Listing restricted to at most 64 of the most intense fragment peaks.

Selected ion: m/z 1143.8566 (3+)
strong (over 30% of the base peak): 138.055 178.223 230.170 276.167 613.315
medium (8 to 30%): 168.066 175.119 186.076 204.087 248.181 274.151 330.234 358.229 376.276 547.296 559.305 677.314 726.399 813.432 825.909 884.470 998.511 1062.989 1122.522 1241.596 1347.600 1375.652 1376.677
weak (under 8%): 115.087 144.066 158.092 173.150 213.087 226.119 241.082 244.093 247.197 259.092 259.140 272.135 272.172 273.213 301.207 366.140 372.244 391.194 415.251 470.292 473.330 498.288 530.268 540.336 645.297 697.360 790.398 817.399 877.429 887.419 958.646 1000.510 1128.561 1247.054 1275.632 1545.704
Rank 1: [TMT6plex]-QGM[Oxidation]DLSANQDEETDQETFQLEIDRDTR - probable
PTMs: a TMT 6/10/11-plex tag on the N-terminus and oxidation on M3 | Molecular formula: C136[13C]4H222N39[15N]O58S | Protein match: Fascin (Fscn1, Q61553) | Measured neutral mass: 3428.548 Da | Residues whose order the peaks leave open: M3-D4, A7-D10, E11-D14, Q15-E16, T17-D23
Peak identities: y1-NH3 = 158.09; y1 = 175.12; tag ion = 230.17; y2-NH3 = 259.14; y4++ = 274.15; y2 = 276.17; a1 = 330.23; b1 = 358.23; y3 = 391.19; b2 = 415.25; b3-CH4SO = 498.29; y4-NH3 = 530.27; y4 = 547.30; b4-CH4SO = 613.32; y5-NH3 = 645.30; b4 = 677.31; y11++ = 697.36; b5-CH4SO = 726.40; b5 = 790.40; b6-CH4SO = 813.43; y13-NH3++ = 817.40; y13++ = 825.91; b6 = 877.43; b7-CH4SO = 884.47; y7-NH3 = 887.42; b8-CH4SO = 998.51; y8-NH3 = 1000.51; y17++ = 1062.99; p-CH4SO+++ = 1122.52; y9-NH3 = 1128.56; b10-CH4SO = 1241.60; y10-NH3 = 1275.63; y11-NH3 = 1376.68

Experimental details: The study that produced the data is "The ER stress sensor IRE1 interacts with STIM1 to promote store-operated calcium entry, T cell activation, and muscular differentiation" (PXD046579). This one is from Mus musculus. Conditions of this sample: strain: mouse embryonic fibroblasts; material: cells; medium: 25 mM glucose medium; extract: Fe-NTA phosphopeptide enrichment; mixed genotypes: IRE1 knockout and IRE1 knockout with IRE1-HA re-expression. Peptides were generated by digestion with trypsin. Mass spectrometer Orbitrap Fusion Lumos, fragmentation HCD.